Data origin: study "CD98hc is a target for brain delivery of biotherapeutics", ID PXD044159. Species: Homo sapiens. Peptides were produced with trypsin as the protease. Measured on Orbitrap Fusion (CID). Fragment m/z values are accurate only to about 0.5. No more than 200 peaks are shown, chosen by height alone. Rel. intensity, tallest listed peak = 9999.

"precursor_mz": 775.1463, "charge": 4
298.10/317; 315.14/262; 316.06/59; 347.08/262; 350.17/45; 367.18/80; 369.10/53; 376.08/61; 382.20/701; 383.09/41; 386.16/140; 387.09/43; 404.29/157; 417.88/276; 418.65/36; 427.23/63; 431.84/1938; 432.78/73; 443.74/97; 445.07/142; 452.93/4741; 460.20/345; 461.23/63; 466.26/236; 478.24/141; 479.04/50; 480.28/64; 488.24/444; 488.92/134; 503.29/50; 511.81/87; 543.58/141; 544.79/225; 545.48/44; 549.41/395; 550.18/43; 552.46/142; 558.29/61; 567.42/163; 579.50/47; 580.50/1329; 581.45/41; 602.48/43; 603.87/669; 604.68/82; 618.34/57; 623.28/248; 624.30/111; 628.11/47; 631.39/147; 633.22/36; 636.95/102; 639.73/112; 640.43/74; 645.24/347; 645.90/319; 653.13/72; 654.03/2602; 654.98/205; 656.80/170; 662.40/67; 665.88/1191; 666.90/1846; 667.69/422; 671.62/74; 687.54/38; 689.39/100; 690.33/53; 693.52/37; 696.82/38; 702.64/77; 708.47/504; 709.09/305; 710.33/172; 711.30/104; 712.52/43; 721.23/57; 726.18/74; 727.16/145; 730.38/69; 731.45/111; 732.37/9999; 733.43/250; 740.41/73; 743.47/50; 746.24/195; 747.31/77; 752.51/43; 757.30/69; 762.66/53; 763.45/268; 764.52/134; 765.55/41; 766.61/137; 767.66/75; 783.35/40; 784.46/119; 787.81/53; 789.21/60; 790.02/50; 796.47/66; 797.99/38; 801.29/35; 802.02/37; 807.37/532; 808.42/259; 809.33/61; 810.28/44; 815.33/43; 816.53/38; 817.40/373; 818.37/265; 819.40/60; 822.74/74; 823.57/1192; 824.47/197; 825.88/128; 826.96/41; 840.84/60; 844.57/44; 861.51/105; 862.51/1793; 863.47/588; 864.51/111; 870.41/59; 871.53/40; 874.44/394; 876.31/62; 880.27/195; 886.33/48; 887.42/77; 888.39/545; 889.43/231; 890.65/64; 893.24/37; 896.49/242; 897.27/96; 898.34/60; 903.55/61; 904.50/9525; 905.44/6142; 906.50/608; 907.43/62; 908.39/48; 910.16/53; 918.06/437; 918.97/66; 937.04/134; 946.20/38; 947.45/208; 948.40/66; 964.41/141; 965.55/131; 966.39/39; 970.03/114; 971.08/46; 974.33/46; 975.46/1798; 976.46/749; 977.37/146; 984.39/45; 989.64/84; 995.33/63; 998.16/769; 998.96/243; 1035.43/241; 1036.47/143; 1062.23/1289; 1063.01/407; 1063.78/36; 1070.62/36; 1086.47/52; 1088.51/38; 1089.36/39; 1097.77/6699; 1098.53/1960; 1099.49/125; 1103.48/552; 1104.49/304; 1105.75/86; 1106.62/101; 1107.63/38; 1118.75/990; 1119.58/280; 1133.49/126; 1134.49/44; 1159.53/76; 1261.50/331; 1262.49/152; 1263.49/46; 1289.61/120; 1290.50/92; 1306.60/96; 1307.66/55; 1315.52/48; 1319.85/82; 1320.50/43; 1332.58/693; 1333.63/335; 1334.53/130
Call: [+229.1629]-HVPEAVPEAFPELYWQAPPSYLGDR
Reliability: 0.99
Elemental formula: C143[13C]4H210N33[15N]O40
Calculated monoisotopic mass: 3096.5548 Da
Precursor mass error: +0.4 ppm
Cleavages seen: 14 of 24
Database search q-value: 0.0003
Protein match: Laminin subunit alpha-5 (LAMA5, O15230)
Residues: 1680-1704
Stretches of unproven order: H1-V2, P3-A5, P7-E8, P11-L13, Y14-W15, P19-S20, G23-R25
Peak identities: 347.08 is y3, 382.20 is b5²⁺, 431.84 is b6²⁺, 452.93 is y8²⁺, 460.20 is y4, 461.23 is y4 iso1, 466.26 is b2, 488.24 is y9²⁺, 544.79 is b8²⁺, 580.50 is b9²⁺, 623.28 is y5, 624.30 is y5 iso1, 654.03 is b10²⁺, 763.45 is b5, 764.52 is b5 iso1, 807.37 is y7, 808.42 is y7 iso1, 823.57 is b13²⁺, 862.51 is b6, 863.47 is b6 iso1, 904.50 is y8, 905.44 is y8 iso1, 975.46 is y9, 976.46 is y9 iso1, 998.16 is b15²⁺, 1062.23 is b16²⁺, 1097.77 is b17²⁺, 1103.48 is y10, 1104.49 is y10 iso1, 1118.75 is y19²⁺